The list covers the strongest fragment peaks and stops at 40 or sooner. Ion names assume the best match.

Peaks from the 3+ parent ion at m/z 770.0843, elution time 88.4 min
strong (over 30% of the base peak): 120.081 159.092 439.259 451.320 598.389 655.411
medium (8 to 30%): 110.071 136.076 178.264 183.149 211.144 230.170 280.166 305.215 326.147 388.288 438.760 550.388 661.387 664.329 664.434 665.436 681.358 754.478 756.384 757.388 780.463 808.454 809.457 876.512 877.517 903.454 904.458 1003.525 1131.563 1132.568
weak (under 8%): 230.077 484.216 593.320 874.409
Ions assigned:
* 451.320 = y1 +K[TMTpro]
* 598.389 = y2 +F
* 655.411 = y3 +G
* 754.478 = y4 +V
* 874.409 = b10
* 326.147 = b5-H2O
* 484.216 = b7-H2O
* 439.259 = int PLLD
* 681.358 = int PLLDNQ
* 120.081 = immonium F
* 305.215 = whole tag
Assignment: AGGSASAMLQPLLDNQVGFK[TMTpro]
Confidence in the match: 0.90
Mods: a TMTpro tag on K20 | Molecular formula: C95[13C]7H167N25[15N]2O31S | Precursor mass error: +4.0 ppm | Share of listed intensity explained: 42% | Cleavages seen: 5 of 19 | Taxon: Mus musculus | Measured neutral mass: 2307.231 Da | Order taken from the database: A1-Q10, P11-Q16

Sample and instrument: The biological material was derived from Mus musculus. Sample details: material: heart. Digestion was done with trypsin. Which instrument and fragmentation? Orbitrap Fusion Lumos and HCD.